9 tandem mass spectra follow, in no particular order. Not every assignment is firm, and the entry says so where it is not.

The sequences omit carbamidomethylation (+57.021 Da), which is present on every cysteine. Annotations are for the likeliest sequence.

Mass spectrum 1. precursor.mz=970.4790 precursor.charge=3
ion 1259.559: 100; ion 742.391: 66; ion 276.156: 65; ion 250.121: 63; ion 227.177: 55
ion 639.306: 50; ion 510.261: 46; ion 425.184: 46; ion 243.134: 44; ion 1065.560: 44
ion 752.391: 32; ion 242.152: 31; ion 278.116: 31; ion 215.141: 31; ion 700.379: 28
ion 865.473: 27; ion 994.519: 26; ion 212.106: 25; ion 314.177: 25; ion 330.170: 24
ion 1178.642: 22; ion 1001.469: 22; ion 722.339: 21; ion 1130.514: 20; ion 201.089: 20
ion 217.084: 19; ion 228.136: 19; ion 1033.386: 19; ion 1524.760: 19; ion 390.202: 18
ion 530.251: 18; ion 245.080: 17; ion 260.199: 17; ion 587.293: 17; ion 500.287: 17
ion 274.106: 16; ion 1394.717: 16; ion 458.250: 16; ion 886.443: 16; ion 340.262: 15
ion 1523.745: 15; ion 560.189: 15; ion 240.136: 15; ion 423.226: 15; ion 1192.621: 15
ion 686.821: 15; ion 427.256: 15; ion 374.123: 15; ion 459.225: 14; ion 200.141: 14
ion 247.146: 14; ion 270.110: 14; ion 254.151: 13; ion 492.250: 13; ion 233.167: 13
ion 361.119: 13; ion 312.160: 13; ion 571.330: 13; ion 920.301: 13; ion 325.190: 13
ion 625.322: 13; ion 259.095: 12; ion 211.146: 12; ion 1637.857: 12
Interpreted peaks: 276.16 y2 +KE, 423.23 y3 +F, 510.26 y4 +S, 639.31 y5 +E, 752.39 y6 +I, 865.47 y7 +L, 994.52 y8 +E, 1065.56 y9 +A, 1178.64 y10 +L, 1394.72 y12 +SE, 227.18 b2 +LL, 340.26 b3 +I, 571.33 b5 +CA, 700.38 b6 +E, 886.44 b8 +GE, 1001.47 b9 +D, 1130.51 b10 +E, 1259.56 b11 +E, 492.25 y4-H2O, 201.09 int(AE), 215.14 int(EI-CO), 217.08 int(SE), 243.13 int(EI), 245.08 int(ED), 259.10 int(EE), 312.16 int(SEL-H2O), 314.18 int(EIA), 330.17 int(SEL), 361.12 int(CAE), 374.12 int(EDE), 427.26 int(LAEL), 458.25 int(LICA)
Call: LLICAEGEDEEIAASELAELIESFKE as its M+1 isotope 99%
Modifications: only the fixed ones
Theoretical neutral mass: 2907.3947 Da
Observed mass: 2908.415 Da (M+1 peak)

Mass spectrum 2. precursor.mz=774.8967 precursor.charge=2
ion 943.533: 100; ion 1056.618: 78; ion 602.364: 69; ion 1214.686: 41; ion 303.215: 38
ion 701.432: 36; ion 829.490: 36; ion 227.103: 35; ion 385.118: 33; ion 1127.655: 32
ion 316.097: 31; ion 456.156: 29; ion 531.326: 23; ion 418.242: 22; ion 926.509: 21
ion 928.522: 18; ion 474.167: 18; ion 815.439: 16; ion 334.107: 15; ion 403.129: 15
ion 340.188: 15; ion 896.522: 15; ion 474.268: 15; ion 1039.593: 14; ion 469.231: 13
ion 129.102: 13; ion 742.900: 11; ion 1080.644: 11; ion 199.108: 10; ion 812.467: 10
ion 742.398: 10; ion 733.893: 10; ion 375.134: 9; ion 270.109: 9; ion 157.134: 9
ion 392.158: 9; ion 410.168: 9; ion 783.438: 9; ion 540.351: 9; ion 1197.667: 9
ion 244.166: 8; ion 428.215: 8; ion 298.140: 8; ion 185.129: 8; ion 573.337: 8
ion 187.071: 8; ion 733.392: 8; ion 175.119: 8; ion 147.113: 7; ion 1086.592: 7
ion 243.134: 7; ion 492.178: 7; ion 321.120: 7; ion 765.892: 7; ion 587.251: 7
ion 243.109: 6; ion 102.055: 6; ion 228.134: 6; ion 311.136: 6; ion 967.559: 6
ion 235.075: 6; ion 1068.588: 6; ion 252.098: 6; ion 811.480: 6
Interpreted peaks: 147.11 y1 +K, 303.22 y2 +R, 418.24 y3 +D, 531.33 y4 +I, 602.36 y5 +A, 701.43 y6 +V, 829.49 y7 +Q, 943.53 y8 +N, 1056.62 y9 +L, 1127.66 y10 +A, 1214.69 y11 +S, 187.07 b2 +EG, 334.11 b3 +M[+15.9949], 492.18 b5 +SA, 129.10 y1-H2O, 811.48 y7-H2O, 812.47 y7-NH3, 926.51 y8-NH3, 1039.59 y9-NH3, 1197.67 y11-NH3, 270.11 b3-CH4SO, 316.10 b3-H2O, 403.13 b4-H2O, 474.17 b5-H2O, 587.25 b6-H2O, 102.06 a1, 742.40 parent-CH4SO²⁺, 157.13 int(AL-CO), 185.13 int(AL), 228.13 int(LN), 235.08 int(M[+15.9949]S), 243.11 int(NQ), 742.90 parent-CH4SO²⁺ isotope
Call: EGM[+15.9949]SALNQVAIDRK as its M+1 isotope 99%
Modifications: oxidation on M3
Theoretical neutral mass: 1546.7773 Da
Observed mass: 1547.779 Da (M+1 peak)

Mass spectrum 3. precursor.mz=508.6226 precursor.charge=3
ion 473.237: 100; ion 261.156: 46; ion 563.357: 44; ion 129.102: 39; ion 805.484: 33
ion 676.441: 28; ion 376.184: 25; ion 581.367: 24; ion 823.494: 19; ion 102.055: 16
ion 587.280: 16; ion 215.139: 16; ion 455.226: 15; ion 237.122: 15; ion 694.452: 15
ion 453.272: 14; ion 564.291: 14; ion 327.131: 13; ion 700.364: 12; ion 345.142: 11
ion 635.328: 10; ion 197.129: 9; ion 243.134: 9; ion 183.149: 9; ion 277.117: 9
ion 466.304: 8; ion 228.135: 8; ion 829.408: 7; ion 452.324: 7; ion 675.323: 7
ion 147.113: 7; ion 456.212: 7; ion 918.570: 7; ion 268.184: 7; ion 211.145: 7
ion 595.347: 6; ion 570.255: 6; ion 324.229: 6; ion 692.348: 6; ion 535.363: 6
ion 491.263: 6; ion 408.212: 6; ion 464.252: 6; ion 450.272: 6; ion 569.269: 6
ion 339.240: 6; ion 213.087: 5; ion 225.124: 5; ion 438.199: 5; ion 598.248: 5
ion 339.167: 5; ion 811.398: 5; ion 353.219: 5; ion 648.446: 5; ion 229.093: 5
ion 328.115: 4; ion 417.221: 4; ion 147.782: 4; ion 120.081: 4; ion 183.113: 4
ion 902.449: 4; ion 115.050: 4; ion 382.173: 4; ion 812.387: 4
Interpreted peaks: 147.11 y1 +K, 261.16 y2 +N, 376.18 y3 +N[+0.9840], 473.24 y4 +P, 237.12 y4²⁺, 587.28 y5 +N, 700.36 y6 +L, 829.41 y7 +E, 243.13 b2 +EI, 581.37 b5 +KPI, 694.45 b6 +L, 823.49 b7 +E, 129.10 y1-H2O, 455.23 y4-H2O, 456.21 y4-NH3, 570.26 y5-NH3, 811.40 y7-H2O, 812.39 y7-NH3, 225.12 b2-H2O, 353.22 b3-H2O, 450.27 b4-H2O, 563.36 b5-H2O, 676.44 b6-H2O, 805.48 b7-H2O, 918.57 b8-H2O, 102.06 a1, 215.14 a2, 183.15 int(PI-CO), 211.15 int(PI), 213.09 int(PN[+0.9840]), 228.14 int(LN), 324.23 int(PIL), 327.13 int(NPN[+0.9840]), 339.24 int(IKP), 452.32 int(IKPI), 453.27 int(PILE)
Call: EIKPILELNPN[+0.9840]NK as its M+1 isotope 85% / EIKPILELNPNN[+0.9840]K as its M+1 isotope 10%
Same sequence; the site is what is uncertain.
Modifications: deamidation on N11
Theoretical neutral mass: 1521.8403 Da
Observed mass: 1522.846 Da (M+1 peak)

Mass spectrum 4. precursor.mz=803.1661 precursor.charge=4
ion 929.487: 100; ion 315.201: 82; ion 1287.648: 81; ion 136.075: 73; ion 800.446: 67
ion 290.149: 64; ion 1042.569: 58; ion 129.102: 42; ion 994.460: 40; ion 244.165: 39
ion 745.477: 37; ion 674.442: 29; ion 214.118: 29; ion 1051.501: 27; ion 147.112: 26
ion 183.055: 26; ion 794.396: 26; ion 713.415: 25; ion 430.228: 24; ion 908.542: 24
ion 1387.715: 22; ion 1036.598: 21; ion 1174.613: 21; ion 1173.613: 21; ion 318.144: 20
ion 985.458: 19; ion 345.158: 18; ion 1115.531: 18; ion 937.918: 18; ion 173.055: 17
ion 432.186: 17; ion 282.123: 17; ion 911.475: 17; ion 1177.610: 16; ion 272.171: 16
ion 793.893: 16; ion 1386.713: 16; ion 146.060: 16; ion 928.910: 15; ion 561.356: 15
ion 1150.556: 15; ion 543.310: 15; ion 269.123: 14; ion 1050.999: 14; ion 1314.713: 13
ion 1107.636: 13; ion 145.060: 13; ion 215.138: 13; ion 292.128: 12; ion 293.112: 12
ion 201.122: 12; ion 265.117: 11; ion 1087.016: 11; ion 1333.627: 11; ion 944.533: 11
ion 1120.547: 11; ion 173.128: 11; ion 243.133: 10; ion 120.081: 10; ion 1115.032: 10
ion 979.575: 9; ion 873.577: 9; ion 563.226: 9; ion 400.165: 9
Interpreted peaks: nothing assigned
Call: unidentified
Observed mass: 3208.635 Da

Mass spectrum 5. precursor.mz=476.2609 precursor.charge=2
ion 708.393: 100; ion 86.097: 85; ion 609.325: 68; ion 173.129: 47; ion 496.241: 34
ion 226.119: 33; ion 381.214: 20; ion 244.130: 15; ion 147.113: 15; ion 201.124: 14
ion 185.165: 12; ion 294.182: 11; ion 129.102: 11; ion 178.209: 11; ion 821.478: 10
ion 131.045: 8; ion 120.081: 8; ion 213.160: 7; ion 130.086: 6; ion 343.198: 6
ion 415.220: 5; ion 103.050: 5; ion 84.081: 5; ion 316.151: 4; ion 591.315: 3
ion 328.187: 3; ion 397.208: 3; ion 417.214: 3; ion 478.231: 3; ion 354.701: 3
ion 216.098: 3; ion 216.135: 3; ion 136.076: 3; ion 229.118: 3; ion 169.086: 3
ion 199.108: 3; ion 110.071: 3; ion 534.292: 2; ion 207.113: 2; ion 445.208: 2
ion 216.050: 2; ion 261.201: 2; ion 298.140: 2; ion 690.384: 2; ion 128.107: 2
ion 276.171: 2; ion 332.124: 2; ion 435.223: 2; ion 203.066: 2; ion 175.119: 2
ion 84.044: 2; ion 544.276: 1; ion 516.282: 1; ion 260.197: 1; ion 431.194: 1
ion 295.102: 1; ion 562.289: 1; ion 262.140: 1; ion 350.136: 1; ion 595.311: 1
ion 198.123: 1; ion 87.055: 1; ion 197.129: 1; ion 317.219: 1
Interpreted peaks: 147.11 y1 +K, 294.18 y2 +F, 381.21 y3 +S, 496.24 y4 +D, 609.33 y5 +I, 708.39 y6 +V, 354.70 y6²⁺, 821.48 y7 +I, 129.10 y1-H2O, 130.09 y1-NH3, 276.17 y2-H2O, 478.23 y4-H2O, 591.32 y5-H2O, 690.38 y6-H2O, 185.17 int(IV-CO), 201.12 int(ID-CO), 203.07 int(DS), 213.16 int(IV), 229.12 int(ID), 298.14 int(IDS-H2O), 316.15 int(IDS), 328.19 int(VID), 332.12 int(DSF-H2O), 350.14 int(DSF), 415.22 int(VIDS), 84.08 immonium K-NH3, 86.10 immonium L/I, 120.08 immonium F
Call: [+42.0106]-SIVIDSFK as its M+1 isotope 90%
Modifications: acetylation on the N-terminus
Theoretical neutral mass: 949.5120 Da
Observed mass: 950.507 Da (M+1 peak)

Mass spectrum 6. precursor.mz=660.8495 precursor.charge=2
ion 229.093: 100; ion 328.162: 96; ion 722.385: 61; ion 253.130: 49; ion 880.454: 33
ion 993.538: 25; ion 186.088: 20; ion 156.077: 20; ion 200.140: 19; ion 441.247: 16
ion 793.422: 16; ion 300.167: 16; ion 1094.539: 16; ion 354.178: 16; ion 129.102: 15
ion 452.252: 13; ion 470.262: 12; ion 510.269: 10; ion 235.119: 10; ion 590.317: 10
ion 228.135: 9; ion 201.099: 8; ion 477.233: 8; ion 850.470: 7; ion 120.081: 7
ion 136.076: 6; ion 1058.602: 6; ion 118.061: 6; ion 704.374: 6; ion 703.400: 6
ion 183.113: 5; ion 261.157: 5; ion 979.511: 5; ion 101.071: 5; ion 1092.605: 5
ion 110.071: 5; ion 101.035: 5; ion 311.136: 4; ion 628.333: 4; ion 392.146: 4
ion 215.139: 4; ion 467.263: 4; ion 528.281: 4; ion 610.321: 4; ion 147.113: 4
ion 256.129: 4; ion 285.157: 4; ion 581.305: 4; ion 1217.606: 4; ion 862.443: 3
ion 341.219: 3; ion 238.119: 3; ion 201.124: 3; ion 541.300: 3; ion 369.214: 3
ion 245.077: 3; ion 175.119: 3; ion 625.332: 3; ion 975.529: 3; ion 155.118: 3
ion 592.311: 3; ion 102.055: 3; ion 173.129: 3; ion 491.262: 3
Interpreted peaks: 156.08 y1 +H, 253.13 y2 +P, 354.18 y3 +T, 467.26 y4 +I, 625.33 y6 +GT, 722.39 y7 +P, 793.42 y8 +A, 880.45 y9 +S, 993.54 y10 +L, 1092.61 y11 +V, 235.12 y2-H2O, 704.37 y7-H2O, 862.44 y9-H2O, 975.53 y10-H2O, 173.13 int(LS-CO), 183.11 int(LS-H2O), 201.12 int(LS), 215.14 int(TI), 238.12 int(SAP-H2O), 256.13 int(SAP), 369.21 int(LSAP), 470.26 int(PGTIT), 110.07 immonium H
Call: [+42.0106]-GQ[+0.9840]VLSAPGTITPH 90%
Modifications: acetylation on the N-terminus and deamidation on Q2
Theoretical neutral mass: 1319.6721 Da
Precursor mass error: +9.3 ppm
Observed mass: 1319.684 Da

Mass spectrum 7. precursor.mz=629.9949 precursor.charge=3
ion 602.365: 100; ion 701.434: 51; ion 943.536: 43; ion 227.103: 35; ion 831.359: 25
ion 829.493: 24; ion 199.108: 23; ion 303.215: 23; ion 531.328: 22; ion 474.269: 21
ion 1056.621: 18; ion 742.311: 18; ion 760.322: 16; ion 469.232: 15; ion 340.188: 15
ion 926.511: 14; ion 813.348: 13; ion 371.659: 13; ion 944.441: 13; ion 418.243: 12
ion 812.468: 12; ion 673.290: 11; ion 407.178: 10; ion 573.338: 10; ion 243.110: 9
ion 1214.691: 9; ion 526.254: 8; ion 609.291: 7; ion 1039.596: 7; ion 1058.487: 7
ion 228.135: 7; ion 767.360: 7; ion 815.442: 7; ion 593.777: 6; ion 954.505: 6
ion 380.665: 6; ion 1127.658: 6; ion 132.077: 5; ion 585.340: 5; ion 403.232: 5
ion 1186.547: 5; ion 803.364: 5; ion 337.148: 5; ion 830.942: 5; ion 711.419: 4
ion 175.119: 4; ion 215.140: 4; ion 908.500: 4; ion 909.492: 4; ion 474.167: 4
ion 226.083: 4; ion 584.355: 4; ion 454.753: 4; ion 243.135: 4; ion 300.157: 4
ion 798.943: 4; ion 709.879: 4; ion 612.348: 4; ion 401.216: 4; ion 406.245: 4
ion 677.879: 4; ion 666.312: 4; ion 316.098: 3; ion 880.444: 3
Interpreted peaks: 303.22 y2 +RK, 418.24 y3 +D, 531.33 y4 +I, 602.37 y5 +A, 701.43 y6 +V, 829.49 y7 +Q, 943.54 y8 +N, 1056.62 y9 +L, 1127.66 y10 +A, 1214.69 y11 +S, 709.88 y13²⁺ +GM[+15.9949], 830.94 y15²⁺ +LE, 227.10 b2 +PE, 340.19 b3 +L, 469.23 b4 +E, 526.25 b5 +G, 673.29 b6 +M[+15.9949], 760.32 b7 +S, 831.36 b8 +A, 944.44 b9 +L, 1058.49 b10 +N, 1186.55 b11 +Q, 401.22 y3-NH3, 584.36 y5-H2O, 585.34 y5-NH3, 812.47 y7-NH3, 406.25 y7-H2O²⁺, 926.51 y8-NH3, 1039.60 y9-NH3, 677.88 y13-CH4SO²⁺, 798.94 y15-CH4SO²⁺, 609.29 b6-CH4SO, 742.31 b7-H2O, 767.36 b8-CH4SO, 813.35 b8-H2O, 880.44 b9-CH4SO, 199.11 a2, 803.36 a8, 215.14 int(EL-CO), 228.14 int(LN), 243.11 int(NQ), 243.14 int(EL), 300.16 int(LEG)
Call: PELEGM[+15.9949]SALNQVAIDRK as its M+1 isotope 99%
Modifications: oxidation on M6
Theoretical neutral mass: 1885.9568 Da
Observed mass: 1886.963 Da (M+1 peak)

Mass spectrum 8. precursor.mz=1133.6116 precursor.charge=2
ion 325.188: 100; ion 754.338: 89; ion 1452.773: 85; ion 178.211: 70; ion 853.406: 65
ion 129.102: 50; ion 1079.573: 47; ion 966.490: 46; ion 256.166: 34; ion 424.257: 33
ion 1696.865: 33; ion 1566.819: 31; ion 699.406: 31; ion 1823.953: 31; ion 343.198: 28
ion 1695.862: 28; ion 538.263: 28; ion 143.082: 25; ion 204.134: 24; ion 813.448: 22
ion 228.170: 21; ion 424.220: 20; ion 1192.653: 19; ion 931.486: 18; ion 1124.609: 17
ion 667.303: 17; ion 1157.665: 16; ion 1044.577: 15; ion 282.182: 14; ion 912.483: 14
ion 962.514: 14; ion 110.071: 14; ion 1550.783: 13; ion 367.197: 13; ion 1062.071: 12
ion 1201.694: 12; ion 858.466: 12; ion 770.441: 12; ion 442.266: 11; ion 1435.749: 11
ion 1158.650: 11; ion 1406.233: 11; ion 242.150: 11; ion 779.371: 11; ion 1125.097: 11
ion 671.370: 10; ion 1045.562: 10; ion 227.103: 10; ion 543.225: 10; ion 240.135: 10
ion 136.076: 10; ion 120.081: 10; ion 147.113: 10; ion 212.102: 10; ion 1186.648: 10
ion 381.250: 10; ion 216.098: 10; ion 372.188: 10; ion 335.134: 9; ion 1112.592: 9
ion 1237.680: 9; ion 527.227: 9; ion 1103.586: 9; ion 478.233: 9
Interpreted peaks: 147.11 y1 +K, 204.13 y2 +G, 367.20 y3 +Y, 424.22 y4 +G, 538.26 y5 +N, 667.30 y6 +E, 754.34 y7 +S, 853.41 y8 +V, 966.49 y9 +I, 1079.57 y10 +L, 1192.65 y11 +L, 1452.77 y13 +PY, 1566.82 y14 +N, 1695.86 y15 +E, 1823.95 y16 +K, 912.48 y16²⁺, 1062.07 y19²⁺ +LSV, 129.10 y1-H2O, 1435.75 y13-NH3, 212.10 int(NP), 228.17 int(VK), 335.13 int(NGY), 372.19 int(KEN), 136.08 immonium Y, 1696.87 y15 isotope
Call: [+42.0106]-VLSVKENPYLLIVSENGYGK as its M+2 isotope 95%
Modifications: acetylation on the N-terminus
Theoretical neutral mass: 2263.2100 Da
Observed mass: 2265.209 Da (M+2 peak)

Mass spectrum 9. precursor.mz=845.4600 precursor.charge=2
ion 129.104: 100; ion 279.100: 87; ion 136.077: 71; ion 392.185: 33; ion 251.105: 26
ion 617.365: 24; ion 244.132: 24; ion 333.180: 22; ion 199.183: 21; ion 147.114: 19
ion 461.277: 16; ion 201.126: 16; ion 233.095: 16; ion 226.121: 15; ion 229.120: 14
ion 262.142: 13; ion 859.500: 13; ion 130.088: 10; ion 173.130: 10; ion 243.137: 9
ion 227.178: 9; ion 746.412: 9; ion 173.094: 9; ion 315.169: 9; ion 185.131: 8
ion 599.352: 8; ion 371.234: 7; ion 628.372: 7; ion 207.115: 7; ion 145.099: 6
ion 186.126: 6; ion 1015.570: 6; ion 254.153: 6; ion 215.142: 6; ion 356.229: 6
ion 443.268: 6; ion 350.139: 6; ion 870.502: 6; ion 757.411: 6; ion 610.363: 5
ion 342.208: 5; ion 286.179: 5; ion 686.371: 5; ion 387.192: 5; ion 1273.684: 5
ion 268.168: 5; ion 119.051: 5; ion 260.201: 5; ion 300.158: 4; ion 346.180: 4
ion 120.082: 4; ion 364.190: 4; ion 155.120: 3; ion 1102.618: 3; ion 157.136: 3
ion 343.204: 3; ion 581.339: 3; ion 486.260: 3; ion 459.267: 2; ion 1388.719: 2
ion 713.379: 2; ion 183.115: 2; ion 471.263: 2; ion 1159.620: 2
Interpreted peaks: nothing assigned
Call: unassigned
Observed mass: 1688.905 Da

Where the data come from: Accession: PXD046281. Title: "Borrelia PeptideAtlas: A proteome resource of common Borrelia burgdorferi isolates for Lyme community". The sample under study is from Borreliella burgdorferi.